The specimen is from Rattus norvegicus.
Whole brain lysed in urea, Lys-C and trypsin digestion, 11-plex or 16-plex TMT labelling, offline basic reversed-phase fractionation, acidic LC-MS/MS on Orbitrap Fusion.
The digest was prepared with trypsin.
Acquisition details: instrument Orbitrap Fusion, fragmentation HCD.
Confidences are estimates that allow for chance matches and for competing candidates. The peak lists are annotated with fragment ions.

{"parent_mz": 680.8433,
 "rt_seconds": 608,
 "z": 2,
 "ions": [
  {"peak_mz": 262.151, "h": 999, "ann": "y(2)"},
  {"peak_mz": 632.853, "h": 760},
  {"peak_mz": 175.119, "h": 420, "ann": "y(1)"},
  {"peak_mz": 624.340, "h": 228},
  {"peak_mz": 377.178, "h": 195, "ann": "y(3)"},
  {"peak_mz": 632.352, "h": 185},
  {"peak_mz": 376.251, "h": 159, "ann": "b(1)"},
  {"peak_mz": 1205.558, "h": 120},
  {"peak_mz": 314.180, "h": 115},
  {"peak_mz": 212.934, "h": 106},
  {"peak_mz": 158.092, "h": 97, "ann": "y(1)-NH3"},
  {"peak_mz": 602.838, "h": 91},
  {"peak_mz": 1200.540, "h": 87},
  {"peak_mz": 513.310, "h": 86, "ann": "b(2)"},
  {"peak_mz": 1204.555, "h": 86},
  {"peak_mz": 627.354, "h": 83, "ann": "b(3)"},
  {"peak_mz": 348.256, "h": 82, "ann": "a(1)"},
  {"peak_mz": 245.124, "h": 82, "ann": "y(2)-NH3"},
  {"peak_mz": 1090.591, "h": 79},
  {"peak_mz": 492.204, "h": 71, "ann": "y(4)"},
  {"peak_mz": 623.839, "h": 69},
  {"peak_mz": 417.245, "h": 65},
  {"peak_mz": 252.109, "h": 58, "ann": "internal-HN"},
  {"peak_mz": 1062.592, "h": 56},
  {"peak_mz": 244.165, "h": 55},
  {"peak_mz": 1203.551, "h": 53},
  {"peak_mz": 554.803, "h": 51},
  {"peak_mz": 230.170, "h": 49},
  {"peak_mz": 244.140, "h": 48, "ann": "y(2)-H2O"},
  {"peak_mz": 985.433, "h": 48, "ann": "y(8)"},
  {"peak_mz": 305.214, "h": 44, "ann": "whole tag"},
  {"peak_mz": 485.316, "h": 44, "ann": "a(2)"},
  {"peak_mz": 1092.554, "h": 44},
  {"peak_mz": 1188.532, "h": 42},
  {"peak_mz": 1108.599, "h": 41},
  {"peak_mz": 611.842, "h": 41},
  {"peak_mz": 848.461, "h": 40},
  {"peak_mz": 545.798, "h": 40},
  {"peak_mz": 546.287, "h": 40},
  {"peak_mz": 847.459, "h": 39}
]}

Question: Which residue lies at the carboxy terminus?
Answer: Arginine, written R.

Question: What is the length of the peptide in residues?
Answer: It has 9 residues.

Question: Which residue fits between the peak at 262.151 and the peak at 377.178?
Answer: The interval measures 115.027 and matches aspartate (D), residue mass 115.027.

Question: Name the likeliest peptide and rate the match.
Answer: [+304.2071]-AHNIEDDSR (confident, 99%)

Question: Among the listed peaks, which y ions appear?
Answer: y1, y2, y3, y4 and y8.

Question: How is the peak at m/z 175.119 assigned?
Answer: The ion at m/z 175.119 is y(1), corresponding to the last residue (R), charge 1+.

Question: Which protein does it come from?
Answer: ERC protein 2 (Erc2, Q8K3M6), residues 688 to 696; the same sequence is also encoded elsewhere (other genes: 1).